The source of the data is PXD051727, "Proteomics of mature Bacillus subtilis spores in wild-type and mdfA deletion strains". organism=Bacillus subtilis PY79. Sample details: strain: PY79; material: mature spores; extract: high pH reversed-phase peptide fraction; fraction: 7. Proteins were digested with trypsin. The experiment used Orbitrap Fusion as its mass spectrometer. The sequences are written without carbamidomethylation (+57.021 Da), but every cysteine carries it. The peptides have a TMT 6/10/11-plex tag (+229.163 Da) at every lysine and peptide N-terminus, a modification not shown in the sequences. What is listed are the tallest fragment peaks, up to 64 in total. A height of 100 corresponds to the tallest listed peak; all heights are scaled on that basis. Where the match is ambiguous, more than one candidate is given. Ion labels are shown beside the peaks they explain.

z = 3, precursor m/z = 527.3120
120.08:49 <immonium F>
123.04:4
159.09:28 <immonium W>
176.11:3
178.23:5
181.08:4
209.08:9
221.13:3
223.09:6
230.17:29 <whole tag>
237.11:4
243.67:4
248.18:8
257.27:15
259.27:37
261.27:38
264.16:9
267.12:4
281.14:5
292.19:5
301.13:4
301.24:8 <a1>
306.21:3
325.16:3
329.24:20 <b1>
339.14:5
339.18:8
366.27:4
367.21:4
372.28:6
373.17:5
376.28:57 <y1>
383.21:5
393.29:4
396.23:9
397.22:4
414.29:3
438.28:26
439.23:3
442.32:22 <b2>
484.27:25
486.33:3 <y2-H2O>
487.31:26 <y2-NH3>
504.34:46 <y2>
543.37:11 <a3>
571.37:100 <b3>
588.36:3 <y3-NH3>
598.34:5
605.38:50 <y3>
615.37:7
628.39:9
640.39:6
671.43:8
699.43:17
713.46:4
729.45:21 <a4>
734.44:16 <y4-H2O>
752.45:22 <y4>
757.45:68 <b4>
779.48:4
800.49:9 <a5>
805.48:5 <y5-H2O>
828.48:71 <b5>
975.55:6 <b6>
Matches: {"VLEWAFTQK": 0.99}
Modifications: only the fixed ones | Calculated mass: 1578.9176 Da | Error: -2.1 ppm | Explained intensity: 66% | Cleavages seen: 8 of 8 | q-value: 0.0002 | Neutral mass: 1578.914 Da | Order taken from the database: none